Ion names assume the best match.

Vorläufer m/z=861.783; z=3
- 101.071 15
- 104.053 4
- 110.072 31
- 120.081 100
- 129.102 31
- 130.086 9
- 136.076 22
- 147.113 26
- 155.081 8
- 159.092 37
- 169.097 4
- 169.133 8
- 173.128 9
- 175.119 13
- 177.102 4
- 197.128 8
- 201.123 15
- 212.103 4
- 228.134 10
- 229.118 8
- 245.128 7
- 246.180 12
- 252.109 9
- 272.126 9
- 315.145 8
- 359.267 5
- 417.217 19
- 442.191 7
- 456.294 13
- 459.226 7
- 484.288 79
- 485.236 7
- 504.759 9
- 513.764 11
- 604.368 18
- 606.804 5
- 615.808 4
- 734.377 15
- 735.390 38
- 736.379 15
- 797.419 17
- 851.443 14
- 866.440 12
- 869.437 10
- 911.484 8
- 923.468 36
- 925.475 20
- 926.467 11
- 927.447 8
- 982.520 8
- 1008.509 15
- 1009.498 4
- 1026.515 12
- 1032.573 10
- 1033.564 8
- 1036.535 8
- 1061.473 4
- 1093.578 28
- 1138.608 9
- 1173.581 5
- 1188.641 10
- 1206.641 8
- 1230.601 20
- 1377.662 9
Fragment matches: 147.113 y1 +K; 246.180 y2 +V; 359.267 y3 +I; 604.368 y6 +GST; 866.440 y8 +MM; 923.468 y9 +G; 1036.535 y10 +L; 1093.578 y11 +G; 1206.641 y12 +L; 484.288 b4; 797.419 b7 +PSE; 925.475 b8 +Q; 1026.515 b9 +T; 513.764 b9^2; 1173.581 b10 +F; 1230.601 b11 +G; 615.808 b11^2; 1377.662 b12 +F; 129.102 y1-H2O; 130.086 y1-NH3; 1188.641 y12-H2O; 1008.509 b9-H2O; 1009.498 b9-NH3; 504.759 b9-H2O^2; 606.804 b11-H2O^2; 456.294 a4; 169.133 int VP-CO; 197.128 int VP; 201.123 int DI-CO; 228.134 int GLG; 229.118 int DI; 442.191 int PSEQ; 101.071 imm. Q; 104.053 imm. M; 120.081 imm. F
Peptide call: RDIVPSEQTFGFLGLGMMGSTIVK, confident, 99%
Matched intensity: 63% | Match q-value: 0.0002 | Taxon: Drosophila melanogaster | Precursor neutral mass: 2582.327 Da | Residues the ladder does not order: R1-V4, P5-E7, G19-T21

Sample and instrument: This one is from Drosophila melanogaster. The peptides come from proteins digested with trypsin. Fragment spectra were generated by HCD and measured on Q Exactive.